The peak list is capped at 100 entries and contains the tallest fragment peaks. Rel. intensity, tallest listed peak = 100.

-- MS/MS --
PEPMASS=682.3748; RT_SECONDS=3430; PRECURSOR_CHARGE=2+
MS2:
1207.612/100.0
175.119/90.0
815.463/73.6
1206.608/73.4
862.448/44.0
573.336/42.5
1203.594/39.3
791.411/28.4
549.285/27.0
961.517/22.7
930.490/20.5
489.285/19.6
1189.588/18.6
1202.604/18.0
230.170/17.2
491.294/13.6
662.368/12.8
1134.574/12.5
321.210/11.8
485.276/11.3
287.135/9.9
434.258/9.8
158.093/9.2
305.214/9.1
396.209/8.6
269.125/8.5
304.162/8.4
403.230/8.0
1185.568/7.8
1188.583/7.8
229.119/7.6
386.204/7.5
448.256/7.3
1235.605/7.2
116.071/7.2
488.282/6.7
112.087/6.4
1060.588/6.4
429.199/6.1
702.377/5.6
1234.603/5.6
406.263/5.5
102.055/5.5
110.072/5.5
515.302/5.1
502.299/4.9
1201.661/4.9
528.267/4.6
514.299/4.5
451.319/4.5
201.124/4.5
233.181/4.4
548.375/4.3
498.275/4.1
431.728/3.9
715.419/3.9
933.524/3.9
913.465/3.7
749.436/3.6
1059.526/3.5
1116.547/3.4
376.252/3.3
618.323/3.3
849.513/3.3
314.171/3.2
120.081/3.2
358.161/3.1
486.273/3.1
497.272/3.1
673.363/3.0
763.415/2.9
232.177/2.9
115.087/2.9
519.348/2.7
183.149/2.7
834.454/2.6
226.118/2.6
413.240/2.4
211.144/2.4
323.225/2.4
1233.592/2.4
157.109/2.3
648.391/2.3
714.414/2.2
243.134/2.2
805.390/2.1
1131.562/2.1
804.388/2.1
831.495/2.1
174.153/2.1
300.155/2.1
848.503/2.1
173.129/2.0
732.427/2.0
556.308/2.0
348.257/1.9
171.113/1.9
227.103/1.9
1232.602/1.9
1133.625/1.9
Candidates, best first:
1. (tmtpro)-EDLEAVVER, probability 99%
Elemental formula: C52[13C]7H99N13[15N]2O21; Theoretical neutral mass: 1362.7315 Da; Bond coverage: 8 of 8; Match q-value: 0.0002; Observed mass: 1362.735 Da; Order not shown by the fragments: none
Identified fragments: 175.119 y1, 304.162 y2, 403.230 y3, 502.299 y4, 573.336 y5, 702.377 y6, 815.463 y7, 930.490 y8, 434.258 b1, 549.285 b2, 662.368 b3, 791.411 b4, 862.448 b5, 961.517 b6, 1060.588 b7, 157.109 y1-H2O, 158.093 y1-NH3, 287.135 y2-NH3, 386.204 y3-NH3, 485.276 y4-NH3, 556.308 y5-NH3, 913.465 y8-NH3, 406.263 a1, 763.415 a4, 834.454 a5, 933.524 a6, 673.363 prec-H2O++, 171.113 internal AV, 201.124 internal DL-CO, 229.119 internal DL, 243.134 internal LE, 300.155 internal EAV, 314.171 internal LEA, 358.161 internal DLE, 413.240 internal LEAV, 429.199 internal DLEA, 102.055 imm. E, 112.087 imm. R-NH3, 305.214 whole tag
Probable second peptide in the scan: (tmtpro)-TLETVPLER (2+), giving 514.299 y4, 519.348 b2, 648.391 b3, 714.414 y6, 749.436 b4, 848.503 b5

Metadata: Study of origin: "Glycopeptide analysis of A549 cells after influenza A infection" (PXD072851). Conditions of this sample: organism: Homo sapiens; influenza A virus; strain: A549; material: cells; fraction: F14. Protease used: trypsin. Peptide fragmentation: HCD.